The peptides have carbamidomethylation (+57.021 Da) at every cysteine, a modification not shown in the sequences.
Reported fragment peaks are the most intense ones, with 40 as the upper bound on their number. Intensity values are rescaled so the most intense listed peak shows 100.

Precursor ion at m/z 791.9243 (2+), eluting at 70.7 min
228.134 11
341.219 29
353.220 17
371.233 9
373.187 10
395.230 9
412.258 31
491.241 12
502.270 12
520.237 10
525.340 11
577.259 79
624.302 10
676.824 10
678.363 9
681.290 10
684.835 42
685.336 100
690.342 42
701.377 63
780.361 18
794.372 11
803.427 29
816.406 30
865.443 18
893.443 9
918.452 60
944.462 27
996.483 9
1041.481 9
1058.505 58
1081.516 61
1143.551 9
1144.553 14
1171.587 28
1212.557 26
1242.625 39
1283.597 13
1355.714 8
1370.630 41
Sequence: NLIAINQDPLGAMGR, 99%
Modified residues: none; Formula: C67H115N21O21S; Calculated monoisotopic mass: 1581.8297 Da; Matched intensity: 38%; Observed mass: 1581.834 Da; Residues the ladder does not order: N1-L2, P9-L10, G11-R15
Matched peaks:
228.134  b2
341.219  b3
395.230  b4-NH3
412.258  b4
491.241  y5
525.340  b5
678.363  y13++
701.377  y7
816.406  y8
865.443  b8-NH3
944.462  y9
1041.481  y10-NH3
1058.505  y10
1171.587  y11
1242.625  y12
1355.714  y13
Probably mixed in: VISAMYDLIGETDR, charge 2, m/z 791.89; its peaks: b5 502.270, y4 520.237, y5 577.259, y6 690.342, b7 780.361, y7 803.427, b8 893.443, y8 918.452, y9 1081.516, y10 1212.557, y11 1283.597, y12 1370.630

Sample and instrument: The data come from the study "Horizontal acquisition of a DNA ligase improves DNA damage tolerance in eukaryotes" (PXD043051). The specimen is from Adineta vaga. Experimental condition: material: whole animal soluble protein extract. Cleaved with trypsin. Data acquired on timsTOF Pro.